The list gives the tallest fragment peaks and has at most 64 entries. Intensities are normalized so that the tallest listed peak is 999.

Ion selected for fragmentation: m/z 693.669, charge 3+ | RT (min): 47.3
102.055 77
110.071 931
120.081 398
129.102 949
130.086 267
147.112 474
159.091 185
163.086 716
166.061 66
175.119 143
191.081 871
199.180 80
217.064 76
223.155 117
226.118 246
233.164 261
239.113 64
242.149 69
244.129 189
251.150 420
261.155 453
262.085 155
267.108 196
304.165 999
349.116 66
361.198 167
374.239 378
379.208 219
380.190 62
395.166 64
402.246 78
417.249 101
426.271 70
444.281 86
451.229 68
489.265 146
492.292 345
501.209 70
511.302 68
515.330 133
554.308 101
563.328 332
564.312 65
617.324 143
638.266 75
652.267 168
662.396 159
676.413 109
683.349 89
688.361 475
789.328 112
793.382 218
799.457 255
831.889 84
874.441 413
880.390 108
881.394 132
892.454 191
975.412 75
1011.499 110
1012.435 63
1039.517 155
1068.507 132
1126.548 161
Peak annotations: y1+ +K = 147.112, y2+ +N = 261.155, y3+ +L = 374.239, y4+ +D = 489.265, y5+ +Q = 617.324, y6+ +A = 688.361, y7+ +W = 874.441, y8+ +H = 1011.499, y13++ = 831.889, b1+ +[Carbamyl]-F = 191.081, b2+ +L = 304.165, b3+ +I = 417.249, b4+ +H = 554.308, b5+ +E = 683.349, b8+ +QQE = 1068.507, y1-H2O+ = 129.102, y1-NH3+ = 130.086, y2-NH3+ = 244.129, a1+ = 163.086, int. IH-CO = 223.155, int. HE-CO = 239.113, int. IH = 251.150, int. HE = 267.108, int. IHE = 380.190, int. HEQ = 395.166, int. WAQD = 501.209, immonium E = 102.055, immonium H = 110.071, immonium F = 120.081, immonium W = 159.091
Top candidate: [Carbamyl]-FLIHEQQEHWAQDLNK [high, 99%]
Monoisotopic mass: 2077.9970 Da
Share of listed intensity explained: 67%
Source protein: 1-phosphatidylinositol 4,5-bisphosphate phosphodiesterase gamma-2 (PLCG2, P16885)
Location: 249-264
Observed mass: 2077.985 Da
Stretches of unproven order: Q6-E8

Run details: The material is from Homo sapiens. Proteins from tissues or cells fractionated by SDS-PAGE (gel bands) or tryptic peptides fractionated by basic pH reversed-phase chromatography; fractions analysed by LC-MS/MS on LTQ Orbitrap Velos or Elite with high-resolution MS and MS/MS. Sample conditions: clinical group: histologically normal; time: adult; material: monocytes; extract: basic reversed-phase peptide fractionation; method: basic reversed-phase fractionation, LTQ Orbitrap Velos; fraction: 11. Enzymatic digestion was performed using trypsin. Fragmentation used: HCD.